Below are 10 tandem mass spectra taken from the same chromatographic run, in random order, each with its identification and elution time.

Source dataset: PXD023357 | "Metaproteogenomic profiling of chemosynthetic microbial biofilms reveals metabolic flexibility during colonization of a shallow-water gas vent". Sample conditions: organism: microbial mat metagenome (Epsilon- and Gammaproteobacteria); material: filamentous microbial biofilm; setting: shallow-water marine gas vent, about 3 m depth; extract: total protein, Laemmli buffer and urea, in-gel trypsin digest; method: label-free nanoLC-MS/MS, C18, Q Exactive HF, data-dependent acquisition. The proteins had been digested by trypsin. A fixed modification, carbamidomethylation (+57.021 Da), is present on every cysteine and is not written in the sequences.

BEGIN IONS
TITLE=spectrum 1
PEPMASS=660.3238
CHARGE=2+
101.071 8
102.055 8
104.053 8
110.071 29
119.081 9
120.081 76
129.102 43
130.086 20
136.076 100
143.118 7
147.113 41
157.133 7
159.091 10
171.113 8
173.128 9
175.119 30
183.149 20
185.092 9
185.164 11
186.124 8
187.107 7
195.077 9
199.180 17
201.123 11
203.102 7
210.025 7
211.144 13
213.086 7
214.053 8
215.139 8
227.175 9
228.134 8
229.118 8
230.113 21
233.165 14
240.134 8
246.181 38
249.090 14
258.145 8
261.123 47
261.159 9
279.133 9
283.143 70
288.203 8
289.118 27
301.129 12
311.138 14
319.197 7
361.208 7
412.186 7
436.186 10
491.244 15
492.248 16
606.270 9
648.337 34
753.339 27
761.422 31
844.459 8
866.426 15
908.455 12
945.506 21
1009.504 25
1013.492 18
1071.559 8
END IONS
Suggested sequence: YFTM(ox)LGVMDVK (prob. 99%)
Peaks accounted for: y1 at 147.113, y2 at 246.181, y3 at 361.208, y4 at 492.248, y6 at 648.337, y7 at 761.422, y8 at 908.455, y9 at 1009.504, b2 at 311.138, b3 at 412.186, y1-H2O at 129.102, y1-NH3 at 130.086, y8-CH4SO at 844.459, y9-CH4SO at 945.506, a2 at 283.143, int LG-CO at 143.118, int LG at 171.113, int TM(ox) at 249.090, imm M at 104.053, imm F at 120.081, imm Y at 136.076
Elution time: 124.1 minutes

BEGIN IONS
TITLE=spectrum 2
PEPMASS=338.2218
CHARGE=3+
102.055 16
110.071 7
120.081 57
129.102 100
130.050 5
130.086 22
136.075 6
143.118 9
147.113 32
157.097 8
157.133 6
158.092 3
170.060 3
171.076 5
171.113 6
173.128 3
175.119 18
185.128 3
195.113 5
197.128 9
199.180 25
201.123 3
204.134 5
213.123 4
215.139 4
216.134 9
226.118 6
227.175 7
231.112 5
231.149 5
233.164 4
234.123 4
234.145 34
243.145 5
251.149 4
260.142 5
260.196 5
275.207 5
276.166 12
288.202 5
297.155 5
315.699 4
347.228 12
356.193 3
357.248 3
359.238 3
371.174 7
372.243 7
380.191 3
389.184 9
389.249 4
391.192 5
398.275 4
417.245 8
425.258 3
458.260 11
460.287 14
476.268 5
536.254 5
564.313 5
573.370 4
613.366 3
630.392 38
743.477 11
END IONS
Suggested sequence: GVILGIANKK (prob. 99%)
Peaks accounted for: y1 at 147.113, y2 at 275.207, y3 at 389.249, y4 at 460.287, y5 at 573.370, y6 at 630.392, y6^2 at 315.699, y7 at 743.477, y7^2 at 372.243, b2 at 157.097, y1-NH3 at 130.086, y6-NH3 at 613.366, b9-NH3^2 at 425.258, a2 at 129.102, int GIAN at 356.193
Elution time: 62.5 minutes

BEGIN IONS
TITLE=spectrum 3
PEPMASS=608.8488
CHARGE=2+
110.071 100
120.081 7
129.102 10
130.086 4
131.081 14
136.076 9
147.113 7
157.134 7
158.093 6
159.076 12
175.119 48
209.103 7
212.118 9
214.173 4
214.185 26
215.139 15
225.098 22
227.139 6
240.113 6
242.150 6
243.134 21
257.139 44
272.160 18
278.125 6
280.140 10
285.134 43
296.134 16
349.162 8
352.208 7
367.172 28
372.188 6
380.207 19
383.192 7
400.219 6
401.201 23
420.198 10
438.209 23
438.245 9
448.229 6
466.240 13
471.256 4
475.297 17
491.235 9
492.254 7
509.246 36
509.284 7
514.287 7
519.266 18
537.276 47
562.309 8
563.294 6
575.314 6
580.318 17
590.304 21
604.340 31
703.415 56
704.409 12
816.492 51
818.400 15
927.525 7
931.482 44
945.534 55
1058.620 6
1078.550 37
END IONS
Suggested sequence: SALEIVETAKR (prob. 99%)
Peaks accounted for: y1 at 175.119, y4 at 475.297, y5 at 604.340, y6 at 703.415, y6^2 at 352.208, y7 at 816.492, y8 at 945.534, y9 at 1058.620, b2 at 159.076, b3 at 272.160, b4 at 401.201, b5 at 514.287, y1-NH3 at 158.093, y8-H2O at 927.525, b4-H2O at 383.192, a2 at 131.081
Elution time: 65.5 minutes

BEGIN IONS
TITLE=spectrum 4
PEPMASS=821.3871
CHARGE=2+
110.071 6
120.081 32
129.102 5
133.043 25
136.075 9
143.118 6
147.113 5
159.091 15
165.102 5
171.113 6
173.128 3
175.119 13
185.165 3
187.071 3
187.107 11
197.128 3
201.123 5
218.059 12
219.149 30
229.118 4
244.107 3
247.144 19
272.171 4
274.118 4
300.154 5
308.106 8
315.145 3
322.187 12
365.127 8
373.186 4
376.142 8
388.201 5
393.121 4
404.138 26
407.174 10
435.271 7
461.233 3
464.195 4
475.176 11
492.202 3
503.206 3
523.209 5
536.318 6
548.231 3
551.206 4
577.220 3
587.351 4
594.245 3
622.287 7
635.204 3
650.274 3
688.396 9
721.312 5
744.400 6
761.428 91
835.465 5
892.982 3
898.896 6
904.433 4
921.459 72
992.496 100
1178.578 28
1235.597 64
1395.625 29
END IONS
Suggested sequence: VFCGWACPQTIFR (prob. 99%)
Peaks accounted for: y1 at 175.119, y2 at 322.187, y3 at 435.271, y4 at 536.318, y6 at 761.428, y7 at 921.459, y7^2 at 461.233, y8 at 992.496, y9 at 1178.578, y10 at 1235.597, y11 at 1395.625, b2 at 247.144, b3 at 407.174, b4 at 464.195, b5 at 650.274, b6 at 721.312, y6-NH3 at 744.400, y7-NH3 at 904.433, a2 at 219.149, int CG at 218.059, int GW at 244.107, int FC at 308.106, int GWA at 315.145, int FCG at 365.127, int CGW at 404.138, int CGWA at 475.176, int FCGW at 551.206, imm F at 120.081, imm C(cam) at 133.043, imm W at 159.091
Elution time: 137.0 minutes

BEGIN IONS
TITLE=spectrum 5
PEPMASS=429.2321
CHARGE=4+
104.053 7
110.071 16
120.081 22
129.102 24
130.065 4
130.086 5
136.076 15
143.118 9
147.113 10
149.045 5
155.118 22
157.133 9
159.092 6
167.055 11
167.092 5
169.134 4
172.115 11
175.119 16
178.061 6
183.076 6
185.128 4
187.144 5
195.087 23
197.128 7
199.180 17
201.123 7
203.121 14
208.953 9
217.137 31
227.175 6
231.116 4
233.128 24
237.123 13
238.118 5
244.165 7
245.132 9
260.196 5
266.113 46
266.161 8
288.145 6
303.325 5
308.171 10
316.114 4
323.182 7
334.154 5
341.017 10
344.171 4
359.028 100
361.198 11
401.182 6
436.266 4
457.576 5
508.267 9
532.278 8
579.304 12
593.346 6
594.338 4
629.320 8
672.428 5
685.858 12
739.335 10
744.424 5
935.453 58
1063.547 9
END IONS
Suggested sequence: VMLIGHKPVCAFWR (prob. 99%)
Peaks accounted for: y1 at 175.119, y2 at 361.198, y3 at 508.267, y4 at 579.304, y5 at 739.335, y7 at 935.453, y8 at 1063.547, y8^2 at 532.278, y10^2 at 629.320, y11^2 at 685.858, y11^3 at 457.576, b2 at 231.116, y2-NH3 at 344.171, a2 at 203.121, int IGH at 308.171, int GHK at 323.182, int IGHK at 436.266, imm M at 104.053, imm H at 110.071, imm F at 120.081, imm W at 159.092
Elution time: 117.8 minutes

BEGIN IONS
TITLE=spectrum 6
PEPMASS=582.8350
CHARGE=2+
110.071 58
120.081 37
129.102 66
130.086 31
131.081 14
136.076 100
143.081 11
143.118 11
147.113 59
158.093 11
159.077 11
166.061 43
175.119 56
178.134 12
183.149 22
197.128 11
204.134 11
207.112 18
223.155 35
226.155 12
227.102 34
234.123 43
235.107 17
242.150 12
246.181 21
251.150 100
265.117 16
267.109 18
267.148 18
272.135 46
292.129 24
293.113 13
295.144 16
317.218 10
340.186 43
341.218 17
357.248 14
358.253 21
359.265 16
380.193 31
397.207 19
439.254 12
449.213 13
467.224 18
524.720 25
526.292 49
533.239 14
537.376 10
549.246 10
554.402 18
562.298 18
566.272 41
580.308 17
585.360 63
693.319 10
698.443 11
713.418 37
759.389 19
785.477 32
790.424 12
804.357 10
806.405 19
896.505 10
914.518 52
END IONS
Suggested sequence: LHESIPEIVK (prob. 99%)
Peaks accounted for: y1 at 147.113, y2 at 246.181, y3 at 359.265, y5 at 585.360, y6 at 698.443, y7 at 785.477, y8 at 914.518, y9^2 at 526.292, b2 at 251.150, b3 at 380.193, b4 at 467.224, b5 at 580.308, b7 at 806.405, y1-H2O at 129.102, y1-NH3 at 130.086, y8-H2O at 896.505, b4-H2O at 449.213, b5-H2O at 562.298, a2 at 223.155, int IPE at 340.186, int PEIV at 439.254, imm H at 110.071
Elution time: 80.0 minutes

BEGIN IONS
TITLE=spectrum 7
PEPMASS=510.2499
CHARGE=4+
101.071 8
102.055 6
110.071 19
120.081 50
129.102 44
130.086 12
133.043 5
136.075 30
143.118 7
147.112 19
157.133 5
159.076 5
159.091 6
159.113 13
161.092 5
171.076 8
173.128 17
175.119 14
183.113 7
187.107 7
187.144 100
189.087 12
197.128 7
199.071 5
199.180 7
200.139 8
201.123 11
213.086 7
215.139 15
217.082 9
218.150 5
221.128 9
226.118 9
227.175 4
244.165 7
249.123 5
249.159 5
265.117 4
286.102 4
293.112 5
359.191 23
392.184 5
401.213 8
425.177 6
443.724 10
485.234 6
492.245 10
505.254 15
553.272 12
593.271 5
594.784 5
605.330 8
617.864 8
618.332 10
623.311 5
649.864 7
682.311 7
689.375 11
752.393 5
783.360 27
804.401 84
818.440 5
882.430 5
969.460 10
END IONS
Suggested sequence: AKEYIFTSESVTEGHPDK (prob. 99%)
Peaks accounted for: y1 at 147.112, y3 at 359.191, y5 at 553.272, y6 at 682.311, y7 at 783.360, y7^2 at 392.184, y8 at 882.430, y9 at 969.460, y9^2 at 485.234, y11^2 at 593.271, b2 at 200.139, b4 at 492.245, b5 at 605.330, b6 at 752.393, y1-H2O at 129.102, y1-NH3 at 130.086, b2-NH3 at 183.113, int TEGH at 425.177, imm E at 102.055, imm H at 110.071, imm F at 120.081, imm Y at 136.075
Elution time: 68.6 minutes

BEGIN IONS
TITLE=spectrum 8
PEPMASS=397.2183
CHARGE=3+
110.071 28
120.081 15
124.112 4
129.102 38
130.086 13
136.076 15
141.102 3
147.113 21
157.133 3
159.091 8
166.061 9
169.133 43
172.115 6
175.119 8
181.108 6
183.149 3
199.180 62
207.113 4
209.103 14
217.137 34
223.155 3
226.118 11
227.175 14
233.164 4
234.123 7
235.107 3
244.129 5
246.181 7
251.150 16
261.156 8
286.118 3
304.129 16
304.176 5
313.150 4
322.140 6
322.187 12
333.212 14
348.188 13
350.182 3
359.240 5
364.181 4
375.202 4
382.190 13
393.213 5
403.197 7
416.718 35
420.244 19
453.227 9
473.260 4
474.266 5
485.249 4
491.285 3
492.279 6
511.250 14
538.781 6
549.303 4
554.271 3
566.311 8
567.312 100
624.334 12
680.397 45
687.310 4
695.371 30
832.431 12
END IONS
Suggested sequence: LMIHALYSNK (prob. 99%)
Peaks accounted for: y1 at 147.113, y2 at 261.156, y3 at 348.188, y4 at 511.250, y5 at 624.334, y6 at 695.371, y7 at 832.431, y7^2 at 416.718, y8^2 at 473.260, y9^2 at 538.781, b5 at 566.311, y1-H2O at 129.102, y1-NH3 at 130.086, y2-NH3 at 244.129, a2 at 217.137, int IHA at 322.187, int MIH at 382.190, int MIHA at 453.227, int HALY at 485.249, imm H at 110.071, imm Y at 136.076
Elution time: 78.6 minutes

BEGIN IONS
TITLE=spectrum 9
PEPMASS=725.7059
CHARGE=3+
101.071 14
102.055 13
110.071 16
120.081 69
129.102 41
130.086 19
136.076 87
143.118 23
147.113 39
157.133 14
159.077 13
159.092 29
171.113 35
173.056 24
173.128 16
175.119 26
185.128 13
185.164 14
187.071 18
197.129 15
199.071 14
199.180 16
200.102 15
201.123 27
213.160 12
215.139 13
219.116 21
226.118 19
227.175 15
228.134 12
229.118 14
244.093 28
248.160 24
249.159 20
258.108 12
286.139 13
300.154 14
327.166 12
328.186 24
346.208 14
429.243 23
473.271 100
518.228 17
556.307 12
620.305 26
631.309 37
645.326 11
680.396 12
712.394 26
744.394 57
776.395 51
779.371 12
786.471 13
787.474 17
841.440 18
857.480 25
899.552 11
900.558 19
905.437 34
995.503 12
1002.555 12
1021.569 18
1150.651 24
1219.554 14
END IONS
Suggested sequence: M(ox)VDGVLLLVDAQEGVM(ox)PQTK (prob. 99%)
Peaks accounted for: y1 at 147.113, y2 at 248.160, y4 at 473.271, y5 at 620.305, y7 at 776.395, y8 at 905.437, y11 at 1219.554, b5 at 518.228, b6 at 631.309, b7 at 744.394, b8 at 857.480, y1-H2O at 129.102, y1-NH3 at 130.086, y4-H2O^2 at 228.134, y5-CH4SO at 556.307, y7-CH4SO at 712.394, y8-CH4SO at 841.440, b7-CH4SO at 680.396, a2 at 219.116, int VDA at 286.139, int PQT at 327.166, int LVD at 328.186, imm Q at 101.071, imm E at 102.055
Elution time: 139.9 minutes

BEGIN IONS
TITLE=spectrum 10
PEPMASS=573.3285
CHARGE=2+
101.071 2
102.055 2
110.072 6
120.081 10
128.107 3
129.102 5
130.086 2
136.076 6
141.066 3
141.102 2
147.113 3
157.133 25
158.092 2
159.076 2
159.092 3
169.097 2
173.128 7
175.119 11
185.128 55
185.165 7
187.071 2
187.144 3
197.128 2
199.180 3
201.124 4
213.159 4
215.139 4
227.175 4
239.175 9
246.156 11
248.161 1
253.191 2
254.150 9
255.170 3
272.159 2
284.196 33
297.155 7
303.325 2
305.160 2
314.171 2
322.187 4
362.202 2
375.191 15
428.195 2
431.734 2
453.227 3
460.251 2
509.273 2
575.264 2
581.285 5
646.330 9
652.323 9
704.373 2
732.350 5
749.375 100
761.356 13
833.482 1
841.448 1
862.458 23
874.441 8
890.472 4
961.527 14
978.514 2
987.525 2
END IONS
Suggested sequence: ALVLPAQMFR (prob. 99%)
Peaks accounted for: y1 at 175.119, y2 at 322.187, y3 at 453.227, y4 at 581.285, y5 at 652.323, y6 at 749.375, y6^2 at 375.191, y7 at 862.458, y7^2 at 431.734, y8 at 961.527, b2 at 185.128, b3 at 284.196, y1-NH3 at 158.092, y2-NH3 at 305.160, y6-NH3 at 732.350, a2 at 157.133, int PA-CO at 141.102, int PA at 169.097, int LV-CO at 185.165, int LV at 213.159, int PAQ at 297.155, int PAQM at 428.195, int PAQMF at 575.264, imm Q at 101.071, imm F at 120.081
Elution time: 135.6 minutes